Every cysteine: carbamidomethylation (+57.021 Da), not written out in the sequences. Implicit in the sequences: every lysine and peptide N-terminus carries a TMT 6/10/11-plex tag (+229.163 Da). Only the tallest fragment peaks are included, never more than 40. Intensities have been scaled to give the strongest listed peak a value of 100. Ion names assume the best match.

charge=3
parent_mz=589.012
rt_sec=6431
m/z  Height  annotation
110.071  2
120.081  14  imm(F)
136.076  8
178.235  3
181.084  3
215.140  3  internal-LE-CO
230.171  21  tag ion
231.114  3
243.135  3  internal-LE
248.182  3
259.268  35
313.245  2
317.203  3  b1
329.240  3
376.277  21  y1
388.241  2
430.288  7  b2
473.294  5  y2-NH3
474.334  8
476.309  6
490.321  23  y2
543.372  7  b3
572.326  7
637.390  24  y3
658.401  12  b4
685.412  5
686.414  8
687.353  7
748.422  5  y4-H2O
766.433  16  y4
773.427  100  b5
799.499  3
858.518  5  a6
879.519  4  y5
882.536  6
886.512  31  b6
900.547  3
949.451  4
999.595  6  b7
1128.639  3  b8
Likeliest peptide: SLLN[+0.9840]DILEFNK
Estimated confidence: almost certain, 99%
Elemental formula: C75[13C]8H135N15[15N]2O24
Calculated monoisotopic mass: 1764.0075 Da
Explained intensity: 72%
Cleavages seen: 10 of 10

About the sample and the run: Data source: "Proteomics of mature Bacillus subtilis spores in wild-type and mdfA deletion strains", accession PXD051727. organism=Bacillus subtilis PY79. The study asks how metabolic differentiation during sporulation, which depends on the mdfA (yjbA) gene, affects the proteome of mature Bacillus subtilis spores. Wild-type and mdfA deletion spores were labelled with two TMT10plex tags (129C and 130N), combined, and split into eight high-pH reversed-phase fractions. The sample: strain: PY79; material: mature spores; extract: high pH reversed-phase peptide fraction; fraction: 5. Proteins were cut into peptides with trypsin. MS used: Orbitrap Fusion.